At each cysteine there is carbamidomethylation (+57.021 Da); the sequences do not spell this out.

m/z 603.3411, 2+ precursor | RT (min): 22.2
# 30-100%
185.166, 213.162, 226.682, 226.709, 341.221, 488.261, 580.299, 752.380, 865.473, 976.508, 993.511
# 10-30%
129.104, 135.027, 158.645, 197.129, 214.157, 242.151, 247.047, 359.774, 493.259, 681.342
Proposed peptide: VIQIATSSSTAK
Confidence in the match: firm
Modifications: none; Elemental formula: C51H92N14O19; Monoisotopic mass: 1204.6663 Da; Precursor error: +1.1 ppm; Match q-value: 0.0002; Organism: Homo sapiens
Identified fragments: y1-H2O (129.10) | a2 (185.17) | b2 (213.16) | int IQ-CO (214.16) | int IQ (242.15) | b3 (341.22) | y10-H2O++ (488.26) | y5 (493.26) | y6 (580.30) | y7 (681.34) | y8 (752.38) | y9 (865.47) | y10-NH3 (976.51) | y10 (993.51)

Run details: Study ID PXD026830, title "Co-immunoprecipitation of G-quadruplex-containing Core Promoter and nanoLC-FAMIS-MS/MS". The sample was taken from Homo sapiens. The study asks how G-quadruplex structures in core promoter DNA influence transcription by identifying nuclear proteins that bind a biotin-labeled G4-forming core promoter DNA. Pull-downs with HEK293T nuclear extract were done with or without the G4-stabilizing ligand TMPyP4 (20 µM). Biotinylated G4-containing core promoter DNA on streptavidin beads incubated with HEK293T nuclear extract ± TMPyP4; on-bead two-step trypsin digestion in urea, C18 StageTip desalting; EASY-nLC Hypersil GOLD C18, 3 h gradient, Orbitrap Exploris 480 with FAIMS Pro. Sample conditions: strain: HEK293T; material: nuclear extract; extract: pull-down with biotinylated G4-containing core promoter DNA; treatment: TMPyP4; dose: 20 µM. Digested with trypsin. Measured on Orbitrap Exploris 480 (HCD).